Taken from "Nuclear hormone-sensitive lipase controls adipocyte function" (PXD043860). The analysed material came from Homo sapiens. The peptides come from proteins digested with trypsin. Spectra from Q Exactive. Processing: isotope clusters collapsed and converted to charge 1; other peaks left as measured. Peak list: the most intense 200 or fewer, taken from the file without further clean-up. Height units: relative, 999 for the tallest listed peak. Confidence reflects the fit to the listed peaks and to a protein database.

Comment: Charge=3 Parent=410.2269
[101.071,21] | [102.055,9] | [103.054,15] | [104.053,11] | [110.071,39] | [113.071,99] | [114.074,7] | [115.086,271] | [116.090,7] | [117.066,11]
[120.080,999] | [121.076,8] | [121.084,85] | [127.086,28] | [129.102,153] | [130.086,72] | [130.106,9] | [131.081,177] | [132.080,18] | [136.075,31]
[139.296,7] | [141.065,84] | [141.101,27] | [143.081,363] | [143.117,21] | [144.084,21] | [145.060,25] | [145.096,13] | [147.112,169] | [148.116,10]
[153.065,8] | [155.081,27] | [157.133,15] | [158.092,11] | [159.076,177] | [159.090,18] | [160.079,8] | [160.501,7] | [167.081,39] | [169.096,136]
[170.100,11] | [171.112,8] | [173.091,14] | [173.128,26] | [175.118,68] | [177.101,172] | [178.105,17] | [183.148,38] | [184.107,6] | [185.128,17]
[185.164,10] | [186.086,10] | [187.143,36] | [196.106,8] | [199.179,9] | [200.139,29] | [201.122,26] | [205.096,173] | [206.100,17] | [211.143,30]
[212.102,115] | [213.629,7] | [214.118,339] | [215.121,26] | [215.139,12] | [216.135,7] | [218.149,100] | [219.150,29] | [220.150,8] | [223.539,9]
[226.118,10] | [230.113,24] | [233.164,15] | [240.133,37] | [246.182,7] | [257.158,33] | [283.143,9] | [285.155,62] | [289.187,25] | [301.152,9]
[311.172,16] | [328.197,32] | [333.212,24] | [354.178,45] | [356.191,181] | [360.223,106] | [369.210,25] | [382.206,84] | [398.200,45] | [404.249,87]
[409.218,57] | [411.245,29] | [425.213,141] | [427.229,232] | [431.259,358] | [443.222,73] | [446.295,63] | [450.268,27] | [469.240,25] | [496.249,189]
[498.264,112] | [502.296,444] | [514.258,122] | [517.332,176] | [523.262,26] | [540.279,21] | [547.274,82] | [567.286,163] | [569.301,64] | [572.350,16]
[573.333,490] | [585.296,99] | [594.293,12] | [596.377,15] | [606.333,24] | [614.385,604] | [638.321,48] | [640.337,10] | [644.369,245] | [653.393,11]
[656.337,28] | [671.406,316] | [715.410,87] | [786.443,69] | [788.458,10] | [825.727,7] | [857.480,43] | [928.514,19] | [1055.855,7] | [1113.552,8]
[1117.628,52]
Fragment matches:
115.086: a2
116.090: a2+i
143.081: b2
144.084: b2+i
158.092: y1-NH3
175.118: y1
212.102: b3-H2O
230.113: b3
301.152: b4
354.178: b5-H2O
425.213: b6-H2O
443.222: b6
496.249: b7-H2O
514.258: b7
585.296: y6-NH3
715.410: y7
786.443: y8
857.480: y9
928.514: y10
First choice: AASAAAALAPSATR
Match confidence: 85%
Other contenders: AASAAAAALPSATR (10%)
The peaks leave doubt about the order of one residue pair.
PTMs: none
Chemical formula: C51H89N17O18
Theoretical neutral mass: 1227.6571 Da
Precursor error: +1.4 ppm
Cleavages seen: 7 of 13
From protein: Centromere protein V (CENPV, Q7Z7K6)
Protein's organism: Homo sapiens
Cleavage: one end was not made by the enzyme